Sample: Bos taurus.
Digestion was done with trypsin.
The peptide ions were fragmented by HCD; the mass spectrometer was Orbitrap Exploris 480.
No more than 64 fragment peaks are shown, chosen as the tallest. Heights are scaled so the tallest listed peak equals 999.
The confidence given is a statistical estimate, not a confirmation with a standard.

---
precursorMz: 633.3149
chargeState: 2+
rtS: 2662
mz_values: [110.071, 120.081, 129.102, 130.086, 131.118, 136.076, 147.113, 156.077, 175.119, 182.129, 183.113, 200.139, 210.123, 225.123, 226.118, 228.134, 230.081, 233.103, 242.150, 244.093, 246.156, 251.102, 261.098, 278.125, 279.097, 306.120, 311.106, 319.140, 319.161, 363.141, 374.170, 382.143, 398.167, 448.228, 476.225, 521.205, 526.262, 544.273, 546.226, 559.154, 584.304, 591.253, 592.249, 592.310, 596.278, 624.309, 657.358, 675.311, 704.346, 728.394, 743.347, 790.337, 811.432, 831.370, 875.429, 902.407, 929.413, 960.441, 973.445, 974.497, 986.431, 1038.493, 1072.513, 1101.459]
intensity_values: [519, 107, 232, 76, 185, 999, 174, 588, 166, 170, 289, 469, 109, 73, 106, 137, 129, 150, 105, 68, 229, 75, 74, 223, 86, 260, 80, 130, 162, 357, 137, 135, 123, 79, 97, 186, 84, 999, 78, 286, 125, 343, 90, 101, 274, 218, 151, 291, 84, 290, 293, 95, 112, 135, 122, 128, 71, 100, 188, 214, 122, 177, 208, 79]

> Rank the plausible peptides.
1. QVYM[Oxidation]ALPQGDK	0.99

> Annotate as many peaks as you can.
{"136.076": "Y immonium", "544.273": "y5", "200.139": "a2", "728.394": "y7", "129.102": "y1-H2O", "624.309": "prec-H2O 2+", "974.497": "y9-CH4SO", "521.205": "b4-NH3", "1038.493": "y9", "147.113": "y1", "319.161": "y3", "657.358": "y6", "228.134": "b2", "374.170": "b3-NH3", "382.143": "YM[Oxidation]A internal", "398.167": "PQGD internal", "875.429": "y8", "811.432": "y8-CH4SO", "210.123": "b2-H2O", "592.249": "b5-NH3", "526.262": "y5-H2O", "704.346": "b6-H2O", "130.086": "y1-NH3"}

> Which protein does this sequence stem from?
Glutamine synthetase (GLUL, P15103), residues 15 to 25; the same sequence is also encoded elsewhere (other genes: 1).

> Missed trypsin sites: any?
None were missed.

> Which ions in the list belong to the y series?
y1, y3, y5, y6, y7, y8 and y9.